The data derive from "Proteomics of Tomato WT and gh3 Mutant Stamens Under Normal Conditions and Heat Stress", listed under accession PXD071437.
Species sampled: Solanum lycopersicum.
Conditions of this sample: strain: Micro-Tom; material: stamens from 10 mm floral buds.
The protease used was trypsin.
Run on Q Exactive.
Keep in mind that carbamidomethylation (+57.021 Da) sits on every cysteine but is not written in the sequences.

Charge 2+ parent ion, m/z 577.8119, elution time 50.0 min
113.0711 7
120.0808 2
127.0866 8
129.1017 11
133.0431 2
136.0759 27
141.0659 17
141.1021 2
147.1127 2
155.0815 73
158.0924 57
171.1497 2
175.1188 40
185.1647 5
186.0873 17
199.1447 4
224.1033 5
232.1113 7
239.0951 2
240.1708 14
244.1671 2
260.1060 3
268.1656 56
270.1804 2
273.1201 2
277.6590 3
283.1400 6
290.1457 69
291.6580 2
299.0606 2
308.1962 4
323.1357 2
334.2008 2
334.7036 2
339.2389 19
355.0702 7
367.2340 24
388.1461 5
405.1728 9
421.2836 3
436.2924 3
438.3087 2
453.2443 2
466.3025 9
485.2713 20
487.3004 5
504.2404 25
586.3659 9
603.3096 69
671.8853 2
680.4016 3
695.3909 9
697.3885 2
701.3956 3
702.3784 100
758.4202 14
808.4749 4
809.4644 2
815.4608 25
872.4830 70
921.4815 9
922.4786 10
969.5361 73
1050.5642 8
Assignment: NAPGIVVVDDR
Reliability: near certain, 99%
Modifications: none; Theoretical neutral mass: 1153.6091 Da; Precursor mass error: +0.1 ppm; Share of listed intensity explained: 76%; Cleavages seen: 9 of 10; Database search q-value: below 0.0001; Protein match: aspartate-semialdehyde dehydrogenase (LOC101258686, A0A3Q7EQJ0); Protein's organism: Solanum lycopersicum; Precursor neutral mass: 1153.609 Da
Fragment assignments:
internal PG-CO	127.0866
internal PG	155.0815
a2	158.0924
internal VV-CO	171.1497
y1	175.1188
b2	186.0873
internal VV	199.1447
internal PGI	268.1656
internal GIV	270.1804
y2-NH3	273.1201
b3	283.1400
y2	290.1457
b4-NH3	323.1357
internal PGIV	367.2340
y3-NH3	388.1461
y3	405.1728
b5	453.2443
internal PGIVV	466.3025
y9 2+	485.2713
y4	504.2404
y5	603.3096
y6	702.3784
y7	815.4608
y8	872.4830
y9	969.5361